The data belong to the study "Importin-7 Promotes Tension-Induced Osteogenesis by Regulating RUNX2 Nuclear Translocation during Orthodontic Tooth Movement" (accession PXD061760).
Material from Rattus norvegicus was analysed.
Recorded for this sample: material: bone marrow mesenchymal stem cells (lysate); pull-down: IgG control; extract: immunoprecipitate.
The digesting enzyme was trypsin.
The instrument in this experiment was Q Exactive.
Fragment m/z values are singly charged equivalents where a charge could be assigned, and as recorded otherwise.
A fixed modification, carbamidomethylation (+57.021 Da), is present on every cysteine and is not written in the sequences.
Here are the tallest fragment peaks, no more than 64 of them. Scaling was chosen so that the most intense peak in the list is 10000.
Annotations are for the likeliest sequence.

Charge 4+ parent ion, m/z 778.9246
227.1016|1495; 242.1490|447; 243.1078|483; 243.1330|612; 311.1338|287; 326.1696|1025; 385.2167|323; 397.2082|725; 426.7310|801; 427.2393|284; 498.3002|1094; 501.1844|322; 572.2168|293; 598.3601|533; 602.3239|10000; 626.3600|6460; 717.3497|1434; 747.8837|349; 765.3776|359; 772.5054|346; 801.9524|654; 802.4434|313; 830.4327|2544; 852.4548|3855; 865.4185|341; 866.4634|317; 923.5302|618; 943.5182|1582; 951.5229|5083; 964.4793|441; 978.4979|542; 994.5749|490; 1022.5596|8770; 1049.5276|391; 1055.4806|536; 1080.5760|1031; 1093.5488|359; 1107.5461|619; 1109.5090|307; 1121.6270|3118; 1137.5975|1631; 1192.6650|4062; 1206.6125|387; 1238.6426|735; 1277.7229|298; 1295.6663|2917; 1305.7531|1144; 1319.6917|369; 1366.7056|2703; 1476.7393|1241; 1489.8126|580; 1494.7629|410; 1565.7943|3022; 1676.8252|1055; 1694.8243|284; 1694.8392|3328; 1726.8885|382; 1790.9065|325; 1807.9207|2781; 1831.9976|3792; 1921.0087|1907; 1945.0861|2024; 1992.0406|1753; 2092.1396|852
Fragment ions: 602.3239 (y6), 717.3497 (y7 +D), 830.4327 (y8 +I), 943.5182 (y9 +I), 1080.5760 (y10 +H), 1137.5975 (y11 +G), 1238.6426 (y12 +T), 1295.6663 (y13 +G), 1366.7056 (y14 +A), 1494.7629 (y15 +Q), 747.8837 (y15(2+)), 1565.7943 (y16 +A), 1694.8392 (y17 +E), 1807.9207 (y18 +L), 1921.0087 (y19 +L), 1992.0406 (y20 +A), 385.2167 (b3 +RDL), 498.3002 (b4 +L), 626.3600 (b5 +Q), 852.4548 (b7 +PE), 426.7310 (b7(2+)), 951.5229 (b8 +V), 1022.5596 (b9 +A), 1121.6270 (b10 +V), 1192.6650 (b11 +A), 1305.7531 (b12 +L), 1476.7393 (y15-H2O), 1676.8252 (y17-H2O), 1790.9065 (y18-NH3), 923.5302 (a8), 227.1016 (int PE), 242.1490 (int LQ), 243.1330 (int LE), 326.1696 (int PEV), 397.2082 (int PEVA)
Sequence: RDLLQPEVAVALLEAQAGTGHIIDPATSAR (almost certain, 99%)
Modified residues: none; Formula: C135H226N40O44; Calculated mass: 3111.6677 Da; Explained intensity: 82%; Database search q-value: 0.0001